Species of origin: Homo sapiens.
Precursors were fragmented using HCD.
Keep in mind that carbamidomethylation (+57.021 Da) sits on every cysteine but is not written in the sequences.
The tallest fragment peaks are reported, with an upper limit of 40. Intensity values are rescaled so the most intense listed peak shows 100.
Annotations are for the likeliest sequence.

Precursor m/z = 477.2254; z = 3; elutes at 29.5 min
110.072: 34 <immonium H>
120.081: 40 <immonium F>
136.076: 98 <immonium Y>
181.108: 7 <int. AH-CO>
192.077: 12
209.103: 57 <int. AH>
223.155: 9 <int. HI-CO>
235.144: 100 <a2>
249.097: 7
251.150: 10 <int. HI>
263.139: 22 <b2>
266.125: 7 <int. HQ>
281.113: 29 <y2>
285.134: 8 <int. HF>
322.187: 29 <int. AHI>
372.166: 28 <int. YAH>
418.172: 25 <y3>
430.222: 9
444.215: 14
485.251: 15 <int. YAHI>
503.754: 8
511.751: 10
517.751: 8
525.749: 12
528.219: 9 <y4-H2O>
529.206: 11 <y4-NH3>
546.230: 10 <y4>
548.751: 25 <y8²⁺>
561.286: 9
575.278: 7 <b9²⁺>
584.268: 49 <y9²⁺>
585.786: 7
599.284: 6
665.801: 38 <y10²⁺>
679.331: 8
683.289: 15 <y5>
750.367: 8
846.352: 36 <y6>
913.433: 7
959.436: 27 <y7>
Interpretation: VYAHIYHQHFD [99%]
Chemical formula: C68H88N18O17; Precursor error: -2.2 ppm; Explained intensity: 86%; Neutral mass: 1428.654 Da; Order not shown by the fragments: F10-D11